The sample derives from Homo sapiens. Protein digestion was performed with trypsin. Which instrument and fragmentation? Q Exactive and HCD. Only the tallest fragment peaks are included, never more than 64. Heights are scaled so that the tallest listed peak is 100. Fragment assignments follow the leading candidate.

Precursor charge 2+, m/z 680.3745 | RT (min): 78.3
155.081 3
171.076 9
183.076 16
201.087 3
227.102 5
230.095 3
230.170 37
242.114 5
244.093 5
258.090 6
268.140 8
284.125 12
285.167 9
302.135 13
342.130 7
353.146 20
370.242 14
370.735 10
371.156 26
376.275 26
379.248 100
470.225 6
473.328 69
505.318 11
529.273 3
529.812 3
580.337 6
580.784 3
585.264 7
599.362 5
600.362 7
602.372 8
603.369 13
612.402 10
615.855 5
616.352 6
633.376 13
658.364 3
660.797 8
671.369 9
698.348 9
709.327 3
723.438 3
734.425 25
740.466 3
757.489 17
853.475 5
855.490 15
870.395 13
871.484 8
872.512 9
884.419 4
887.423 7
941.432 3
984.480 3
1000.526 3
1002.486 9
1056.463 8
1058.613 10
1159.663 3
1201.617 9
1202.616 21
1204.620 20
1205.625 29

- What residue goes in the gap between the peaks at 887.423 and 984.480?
  Subtraction gives 97.057, which matches the residue mass of proline (P) (97.053).

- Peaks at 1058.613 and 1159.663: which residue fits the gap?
  A residue mass of 101.048, that of threonine (T), matches the observed gap of 101.050.

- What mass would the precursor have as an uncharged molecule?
  It is 1358.734 Da, since (m/z − 1.00728) × 2 gives that value.

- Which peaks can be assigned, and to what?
  376.275 y1; 473.328 y2; 757.489 y4; 872.512 y5; 1058.613 y7; 529.812 y7++; 1159.663 y8; 580.337 y8++; 615.855 y9++; 201.087 b2; 302.135 b3; 887.423 b8; 984.480 b9; 612.402 y3-NH3; 740.466 y4-NH3; 855.490 y5-NH3; 183.076 b2-H2O; 284.125 b3-H2O; 371.156 b4-H2O; 470.225 b5-H2O; 870.395 b8-NH3; 671.369 precursor-H2O++; 230.170 intact tag; 616.352 y9++ isotope

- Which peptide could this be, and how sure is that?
  (ac)-SATSVDQRPK(tmt) - 99%

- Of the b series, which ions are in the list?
  b2, b3, b8 and b9.

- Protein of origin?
  YTH domain-containing family protein 3 (YTHDF3, Q7Z739), residues 2 to 11.

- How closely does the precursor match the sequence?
  theoretical_mz=680.3751; error=-0.9 ppm.

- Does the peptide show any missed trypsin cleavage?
  No site was missed.